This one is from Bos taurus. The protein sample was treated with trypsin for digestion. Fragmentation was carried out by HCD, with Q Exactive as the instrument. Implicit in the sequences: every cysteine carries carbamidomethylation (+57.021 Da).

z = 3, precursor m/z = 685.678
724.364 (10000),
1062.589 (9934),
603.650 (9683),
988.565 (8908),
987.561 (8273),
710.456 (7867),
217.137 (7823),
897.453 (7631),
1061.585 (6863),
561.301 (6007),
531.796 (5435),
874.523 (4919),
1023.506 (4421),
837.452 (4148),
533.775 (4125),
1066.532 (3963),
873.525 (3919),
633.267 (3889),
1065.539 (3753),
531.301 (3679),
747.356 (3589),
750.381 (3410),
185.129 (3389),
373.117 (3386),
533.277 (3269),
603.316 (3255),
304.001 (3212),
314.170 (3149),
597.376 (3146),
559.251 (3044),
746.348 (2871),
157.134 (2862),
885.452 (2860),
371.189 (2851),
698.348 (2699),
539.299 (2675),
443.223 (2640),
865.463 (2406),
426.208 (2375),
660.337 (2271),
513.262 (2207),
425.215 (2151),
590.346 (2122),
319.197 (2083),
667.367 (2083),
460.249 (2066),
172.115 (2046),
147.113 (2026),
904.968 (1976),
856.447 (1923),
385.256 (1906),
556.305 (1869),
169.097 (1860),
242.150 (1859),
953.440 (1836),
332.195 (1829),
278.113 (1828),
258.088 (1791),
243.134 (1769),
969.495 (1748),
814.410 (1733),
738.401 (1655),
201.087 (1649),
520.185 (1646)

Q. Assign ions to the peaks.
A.
| m/z | ion |
|---|---|
| 147.113 | y1 |
| 157.134 | a2 |
| 185.129 | b2 |
| 332.195 | y3 |
| 443.223 | y4-NH3 |
| 460.249 | y4 |
| 513.262 | b5 |
| 559.251 | internal PGAFGE |
| 561.301 | y5 |
| 660.337 | b6 |
| 698.348 | y13^2 |
| 724.364 | y6 |
| 814.410 | b8 |
| 837.452 | y7 |
| 885.452 | b9 |
| 1023.506 | y9 |

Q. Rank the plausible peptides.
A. ALQEAFPGAFGELYTQNAK
Confidence: 0.99
Competing matches: none found
Probably co-isolated: VRVELLYNPAFCSLATAK/3 at m/z 684.70, with y3 319.197, b5 597.376, b6 710.456, y7 750.381, b7 873.525, y8 897.453, b8 987.561, y10 1065.539